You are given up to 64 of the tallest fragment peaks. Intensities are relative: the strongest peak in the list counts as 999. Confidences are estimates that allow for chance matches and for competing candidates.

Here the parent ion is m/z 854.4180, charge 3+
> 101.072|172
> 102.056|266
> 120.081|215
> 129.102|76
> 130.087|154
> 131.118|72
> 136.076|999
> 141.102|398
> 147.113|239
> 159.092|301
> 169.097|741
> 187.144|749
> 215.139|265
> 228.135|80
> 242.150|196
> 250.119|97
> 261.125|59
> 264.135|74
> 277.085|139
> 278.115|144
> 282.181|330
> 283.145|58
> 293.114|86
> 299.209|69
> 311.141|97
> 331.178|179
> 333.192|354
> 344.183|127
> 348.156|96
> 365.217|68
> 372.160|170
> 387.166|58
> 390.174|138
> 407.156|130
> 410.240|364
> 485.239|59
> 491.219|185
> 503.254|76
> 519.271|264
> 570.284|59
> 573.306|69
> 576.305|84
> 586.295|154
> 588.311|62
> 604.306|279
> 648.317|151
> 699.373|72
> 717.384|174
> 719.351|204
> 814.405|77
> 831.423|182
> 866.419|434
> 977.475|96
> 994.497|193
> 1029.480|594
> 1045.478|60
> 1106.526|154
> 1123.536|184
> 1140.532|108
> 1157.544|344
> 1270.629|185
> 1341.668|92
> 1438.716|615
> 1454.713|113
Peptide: TIEM[+15.9949]LINYEPALQYFAEWWK 99%
Modifications: oxidation on M4
Elemental formula: C123H173N25O33S
Matched intensity: 90%
Backbone bonds with an ion: 18 of 19
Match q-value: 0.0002
Organism: Bacillus subtilis
Observed mass: 2560.232 Da
Stretches of unproven order: T1-I2
Marked peaks: imm(Y) 136.076 | a2 187.144 | internal PA 169.097 | y11 1438.716 | y7 1029.480 | y6 866.419 | internal PA-CO 141.102 | internal PALQ 410.240 | y2 333.192 | y8 1157.544 | internal PAL 282.181 | imm(W) 159.092 | b5 604.306 | imm(E) 102.056 | b2 215.139 | y3 519.271 | y1 147.113 | imm(F) 120.081 | y5 719.351 | internal LQ 242.150 | b8 994.497 | b4 491.219 | y9 1270.629 | b9 1123.536 | b7 831.423 | b6 717.384 | imm(Q) 101.072 | y1-NH3 130.087 | b5-H2O 586.295 | y4 648.317 | internal NY 278.115 | internal EM[+15.9949] 277.085 | internal NYE 407.156 | b3 344.183 | y8-NH3 1140.532 | internal NY-CO 250.119 | internal YF 311.141 | b8-NH3 977.475 | internal FAE 348.156 | y10 1341.668 | internal YE 293.114 | a5 576.305 | internal IN 228.135 | b7-NH3 814.405 | y1-H2O 129.102 | internal IEM[+15.9949]L 503.254 | b6-H2O 699.373 | internal PALQY 573.306 | internal M[+15.9949]L 261.125 | internal YF-CO 283.145 | internal AEW 387.166

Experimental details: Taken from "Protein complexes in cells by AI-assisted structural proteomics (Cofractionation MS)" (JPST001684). Organism of origin: Bacillus subtilis subsp. subtilis str. 168. Conditions of this sample: strain: 168. The protein sample was treated with trypsin for digestion. The mass spectrometer used for acquisition was Q Exactive.